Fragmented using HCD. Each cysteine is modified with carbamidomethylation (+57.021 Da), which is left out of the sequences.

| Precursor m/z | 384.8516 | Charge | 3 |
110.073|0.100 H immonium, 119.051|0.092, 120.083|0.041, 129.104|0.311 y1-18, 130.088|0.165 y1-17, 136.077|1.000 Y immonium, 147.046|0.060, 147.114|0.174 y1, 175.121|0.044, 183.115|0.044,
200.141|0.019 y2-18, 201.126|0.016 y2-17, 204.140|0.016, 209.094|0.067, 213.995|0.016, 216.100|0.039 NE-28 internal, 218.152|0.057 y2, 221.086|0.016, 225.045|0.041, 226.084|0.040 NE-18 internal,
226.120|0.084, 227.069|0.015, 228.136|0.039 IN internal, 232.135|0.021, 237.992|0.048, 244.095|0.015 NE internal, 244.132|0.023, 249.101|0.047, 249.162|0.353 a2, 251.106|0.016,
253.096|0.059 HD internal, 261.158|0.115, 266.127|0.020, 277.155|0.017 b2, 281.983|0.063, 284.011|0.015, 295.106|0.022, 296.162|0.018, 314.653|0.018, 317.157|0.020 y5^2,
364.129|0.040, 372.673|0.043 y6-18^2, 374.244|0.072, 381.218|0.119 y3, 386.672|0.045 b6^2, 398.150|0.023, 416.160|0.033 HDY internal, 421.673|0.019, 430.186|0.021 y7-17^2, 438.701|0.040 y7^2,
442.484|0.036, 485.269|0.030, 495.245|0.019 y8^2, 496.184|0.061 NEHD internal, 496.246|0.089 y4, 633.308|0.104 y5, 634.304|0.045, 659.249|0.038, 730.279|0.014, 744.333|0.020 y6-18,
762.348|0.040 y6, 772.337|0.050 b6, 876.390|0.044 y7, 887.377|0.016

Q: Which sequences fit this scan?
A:
1. YINEHDYAK 0.99

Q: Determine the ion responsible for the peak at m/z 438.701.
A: mz=438.701; ion=y7^2; description=the last 7 residues (NEHDYAK), charge 2+

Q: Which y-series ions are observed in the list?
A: y1, y2, y3, y4, y5, y6, y7 and y8.

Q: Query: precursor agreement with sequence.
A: A theoretical m/z of 384.8489 puts the error at +7.1 ppm.

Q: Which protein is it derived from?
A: ER membrane protein complex subunit 2 (EMC2, Q15006), residues 165 to 173.